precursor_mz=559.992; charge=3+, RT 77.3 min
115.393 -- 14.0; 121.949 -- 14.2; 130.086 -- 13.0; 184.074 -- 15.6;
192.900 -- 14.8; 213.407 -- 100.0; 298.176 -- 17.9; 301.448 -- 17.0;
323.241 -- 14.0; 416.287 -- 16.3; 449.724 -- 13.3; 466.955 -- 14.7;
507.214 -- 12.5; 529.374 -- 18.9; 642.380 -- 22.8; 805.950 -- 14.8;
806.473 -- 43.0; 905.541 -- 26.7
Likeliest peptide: TTLINVMVNYILGVK (confidence 90%)
Mods: none | Molecular formula: C77H132N18O21S | Explained intensity: 39% | Cleavages seen: 5 of 14 | From protein: Fibronectin type-III domain-containing protein (LOC110437898, A0AB32TFN5) | Position in protein: 778-792
Annotated peaks: 130.09 is y1-NH3+ | 298.18 is b3-H2O+ | 416.29 is y4+ | 529.37 is y5+ | 642.38 is b6+ | 806.47 is y7+ | 905.54 is y8+

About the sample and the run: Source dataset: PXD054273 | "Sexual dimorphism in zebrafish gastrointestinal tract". The sample under study is from Danio rerio. Conditions of this sample: material: gastrointestinal tract. For digestion, trypsin was used. Tandem mass spectra were obtained on Q Exactive HF by means of HCD fragmentation.